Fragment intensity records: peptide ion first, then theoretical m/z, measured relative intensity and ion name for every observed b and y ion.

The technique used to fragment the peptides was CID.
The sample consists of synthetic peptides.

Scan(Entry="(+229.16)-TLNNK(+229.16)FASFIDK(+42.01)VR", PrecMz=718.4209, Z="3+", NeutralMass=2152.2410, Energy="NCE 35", mzs=np.array([331.218,444.302,515.326,558.345,559.320,588.861,624.379,667.895,672.404,741.438,798.459,819.472,855.485,906.504,912.022,940.538,977.541,990.072,1124.610]), intensities=np.array([0.04,0.39,0.15,0.03,0.05,0.17,0.20,0.11,0.07,0.16,0.15,0.05,1.00,0.11,0.15,0.19,0.10,0.22,0.05]), ion=["b1","b2","b5++","b3","y4","b6++","b7++","b8++","y5","y10++","y11++","y6","b11++","y7","y13++","b12++","y8","b13++","y9"])

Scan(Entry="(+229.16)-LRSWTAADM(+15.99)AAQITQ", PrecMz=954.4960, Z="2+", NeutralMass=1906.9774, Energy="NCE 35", mzs=np.array([343.254,361.208,489.267,499.355,508.298,560.304,565.811,586.387,631.341,639.329,674.848,710.366,772.467,774.396,778.376,830.938,873.514,881.461,893.403,944.552,1015.589,1035.478,1130.616,1136.525,1277.651,1322.604,1348.688,1419.725,1547.784,1565.738,1660.868]), intensities=np.array([0.03,0.03,0.03,0.02,0.02,0.01,0.18,0.02,0.03,0.03,0.12,0.14,0.06,1.00,0.10,0.47,0.08,0.49,0.03,0.06,0.14,0.02,0.72,0.01,0.03,0.01,0.06,0.14,0.07,0.02,0.06]), ion=["b1","y3","y4","b2","b7++","y5","b8++","b3","y6","b9++","b10++","b11++","b4","b12++","y7","b13++","b5","b14++","y8","b6","b7","y10","b8","y11","b9","y12","b10","b11","b12","y14","b13"])

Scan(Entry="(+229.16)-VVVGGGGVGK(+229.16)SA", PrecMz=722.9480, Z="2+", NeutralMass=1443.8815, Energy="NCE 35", mzs=np.array([329.239,428.307,527.375,534.345,584.397,591.366,634.908,641.418,678.424,690.435,698.440,747.456,755.461,804.478,854.530,861.499,911.551,918.521,1017.589,1116.657]), intensities=np.array([0.54,0.68,0.48,0.06,0.17,0.29,0.57,0.12,0.33,0.08,0.09,0.10,0.11,0.16,0.16,0.26,0.06,1.00,0.71,0.66]), ion=["b1","b2","b3","y3","b4","y4","b10++","b5","b11++","y5","b6","y6","b7","y7","b8","y8","b9","y9","y10","y11"])

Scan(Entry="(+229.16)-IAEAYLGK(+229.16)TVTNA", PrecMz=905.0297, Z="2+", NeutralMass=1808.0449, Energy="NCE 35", mzs=np.array([343.254,414.291,543.334,614.371,652.903,703.426,752.961,777.434,803.484,860.506,862.520,890.518,919.541,947.540,1032.625,1195.688,1266.725,1304.798,1395.768,1405.846,1466.805,1504.914]), intensities=np.array([0.11,0.11,0.29,0.20,0.31,0.35,0.55,0.32,0.45,1.00,0.14,0.19,0.26,0.07,0.19,0.17,0.23,0.06,0.12,0.03,0.20,0.02]), ion=["b1","b2","b3","b4","b8++","b9++","b10++","b5","b11++","b12++","y6","b6","y7","b7","y8","y9","y10","b8","y11","b9","y12","b10"])

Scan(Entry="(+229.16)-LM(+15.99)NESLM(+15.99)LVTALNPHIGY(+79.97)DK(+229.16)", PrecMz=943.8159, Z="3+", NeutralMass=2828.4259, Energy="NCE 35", mzs=np.array([343.254,376.276,396.181,490.290,491.303,521.252,569.778,604.333,626.800,683.342,718.860,733.375,734.332,769.384,791.354,818.919,820.407,875.461,904.438,933.491,963.505,1005.520,1020.047,1041.497,1048.558,1049.036,1080.527,1113.558,1138.550,1170.073,1170.579,1193.611,1227.586,1252.593,1292.679,1365.677,1393.727,1436.714,1464.764,1537.761,1577.848,1691.891]), intensities=np.array([0.07,0.62,0.02,0.13,0.06,0.22,0.98,0.06,0.19,0.16,0.22,0.27,0.18,0.23,0.68,0.20,0.18,0.19,1.00,0.14,0.29,0.12,0.25,0.34,0.08,0.12,0.18,0.05,0.68,0.05,0.13,0.07,0.34,0.21,0.24,0.08,0.03,0.02,0.03,0.05,0.12,0.27]), ion=["b1","y1","y4++","b2","y2","y6++","y7++","b3","y8++","y9++","y10++","b4","y3","y11++","y4","y12++","b5","y13++","y5","b6","b15++","y15++","b16++","y6","b17++","y16++","b7","y17++","y7","b18++","y18++","b8","b19++","y8","b9","y9","b10","y10","b11","y11","b12","b13"])

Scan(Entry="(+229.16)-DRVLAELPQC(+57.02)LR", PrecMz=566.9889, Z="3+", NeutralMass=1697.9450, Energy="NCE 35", mzs=np.array([175.119,251.153,288.203,300.687,337.176,345.197,357.229,392.748,393.718,448.234,457.269,458.239,493.758,501.298,513.811,550.300,562.337,576.292,599.834,600.367,626.367,673.345,677.885,706.382,713.451,762.924,784.488,786.429,913.530,915.472,986.509,1026.615,1099.593,1198.661]), intensities=np.array([0.04,0.14,0.03,0.04,0.21,0.01,0.06,0.19,0.04,0.09,0.84,0.08,0.03,0.05,0.72,0.02,0.06,0.07,0.01,0.02,0.10,1.00,0.02,0.07,0.04,0.11,0.03,0.16,0.20,0.07,0.04,0.10,0.02,0.07]), ion=["y1","b2++","y2","b3++","y5++","b1","b4++","b5++","y6++","y3","b6++","y7++","y8++","b2","b7++","y9++","b8++","y4","y10++","b3","b9++","y5","y11++","b10++","b4","b11++","b5","y6","b6","y7","y8","b7","y9","y10"])

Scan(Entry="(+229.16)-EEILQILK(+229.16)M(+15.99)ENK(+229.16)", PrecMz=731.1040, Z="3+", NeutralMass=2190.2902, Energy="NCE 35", mzs=np.array([490.319,713.458,714.424,842.482]), intensities=np.array([0.33,1.00,0.33,0.33]), ion=["y2","b8++","b4","b5"])

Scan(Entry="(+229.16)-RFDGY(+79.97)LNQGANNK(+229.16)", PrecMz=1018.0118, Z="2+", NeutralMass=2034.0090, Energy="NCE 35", mzs=np.array([376.276,386.271,490.319,533.340,604.362,648.367,675.399,705.388,716.335,732.420,825.380,830.378,860.479,948.418,974.522,1061.502,1087.606,1175.545,1303.603,1360.625,1387.657,1431.662,1502.684,1545.705,1649.752,1659.748]), intensities=np.array([0.05,0.08,0.06,0.05,0.06,1.00,0.04,0.02,0.01,0.13,0.01,0.02,0.07,0.11,0.11,0.04,0.05,0.06,0.07,0.02,0.81,0.03,0.04,0.04,0.06,0.04]), ion=["y1","b1","y2","b2","y3","b3","y4","b4","b10++","y5","y12++","b12++","y6","b5","y7","b6","y8","b7","b8","b9","y10","b10","y11","b11","y12","b12"])

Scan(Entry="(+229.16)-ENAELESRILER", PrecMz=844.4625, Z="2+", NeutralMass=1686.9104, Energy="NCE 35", mzs=np.array([359.213,417.246,473.256,530.330,544.293,579.801,608.338,665.360,673.335,686.431,692.885,757.407,773.463,786.419,902.505,915.462,1002.494,1015.589,1144.632,1158.595,1215.669,1271.679,1329.712,1384.763,1513.806]), intensities=np.array([0.18,0.02,0.12,0.20,0.08,0.08,0.05,0.75,0.40,0.15,0.22,1.00,0.55,0.22,0.02,0.73,0.02,0.22,0.05,0.20,0.08,0.10,0.18,0.05,0.90]), ion=["b1","y3","b2","y4","b3","b8++","y10++","y11++","b4","y5","b10++","b11++","y6","b5","y7","b6","b7","y8","y9","b8","y10","b9","y11","b10","b11"])

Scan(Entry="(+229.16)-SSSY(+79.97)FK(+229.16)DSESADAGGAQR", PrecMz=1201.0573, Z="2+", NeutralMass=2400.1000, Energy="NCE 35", mzs=np.array([374.215,431.236,488.258,491.266,524.736,559.295,674.322,734.296,745.359,785.366,828.882,832.391,834.413,864.400,881.364,921.914,957.432,961.433,1014.454,1042.960,1048.465,1049.972,1114.001,1163.492,1238.622,1353.649,1569.724,1656.756,1667.819,1727.793,1842.820,1913.857,1997.880]), intensities=np.array([0.01,0.04,0.04,0.01,0.01,0.99,0.09,0.02,0.08,0.01,0.02,0.22,0.04,0.02,0.03,0.02,0.04,0.05,0.05,0.09,1.00,0.63,0.17,0.16,0.08,0.70,0.07,0.01,0.05,0.05,0.34,0.02,0.01]), ion=["y3","y4","y5","b3","y11++","y6","y7","b4","y8","b9++","b10++","y9","y14++","b11++","b5","b12++","b13++","y10","b15++","y17++","y11","b16++","b17++","y12","b6","b7","b9","b10","y14","b11","b12","b13","y16"])

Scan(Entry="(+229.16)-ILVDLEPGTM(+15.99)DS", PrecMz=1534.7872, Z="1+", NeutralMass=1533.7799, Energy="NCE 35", mzs=np.array([456.338,555.407,623.234,670.434,783.518,912.560,1009.613,1066.635,1167.682,1314.718,1429.745]), intensities=np.array([0.03,0.07,0.08,0.38,0.18,1.00,0.02,0.02,0.05,0.04,0.18]), ion=["b2","b3","y6","b4","b5","b6","b7","b8","b9","b10","b11"])

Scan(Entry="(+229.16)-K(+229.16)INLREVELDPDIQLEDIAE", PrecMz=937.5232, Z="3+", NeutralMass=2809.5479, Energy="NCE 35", mzs=np.array([656.429,720.951,777.493,817.394,835.006,883.532,941.046,942.465,997.588,1061.617,1118.159,1142.558,1182.681,1240.194,1296.736,1669.005]), intensities=np.array([0.05,0.05,0.08,0.03,1.00,0.03,0.16,0.05,0.22,0.35,0.19,0.14,0.19,0.57,0.14,0.03]), ion=["b7++","b8++","b9++","y7","b10++","b11++","b12++","y16++","b13++","b14++","b15++","y10","b16++","b17++","b18++","b10"])

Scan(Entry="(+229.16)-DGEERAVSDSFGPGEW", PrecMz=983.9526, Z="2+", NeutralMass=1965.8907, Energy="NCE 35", mzs=np.array([345.197,402.219,488.214,531.261,537.275,545.235,594.788,638.304,660.304,692.304,711.839,740.349,779.336,788.876,816.405,817.386,881.908,887.442,986.510,1073.542,1188.569,1275.601,1307.601,1422.670,1436.644,1479.691,1622.708]), intensities=np.array([0.10,0.02,0.12,0.12,0.01,0.14,0.42,0.04,0.08,0.02,0.05,0.09,0.11,0.05,0.05,0.15,1.00,0.04,0.06,0.03,0.68,0.05,0.08,0.12,0.10,0.12,0.15]), ion=["b1","b2","y4","b3","b8++","y5","b9++","b10++","b4","y6","b11++","b12++","y7","b13++","b5","b14++","b15++","b6","b7","b8","b9","b10","y12","b11","y13","b12","y15"])

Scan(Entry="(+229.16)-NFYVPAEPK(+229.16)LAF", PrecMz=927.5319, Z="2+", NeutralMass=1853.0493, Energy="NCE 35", mzs=np.array([344.213,491.282,654.345,707.465,753.413,804.518,809.474,844.992,850.466,933.561,1004.598,1050.546,1101.651,1200.719,1363.782,1510.851]), intensities=np.array([0.05,0.13,0.44,0.02,0.86,0.41,0.17,0.29,0.02,0.03,0.03,0.20,1.00,0.16,0.10,0.05]), ion=["b1","b2","b3","y4","b4","y5","b10++","b11++","b5","y6","y7","b7","y8","y9","y10","y11"])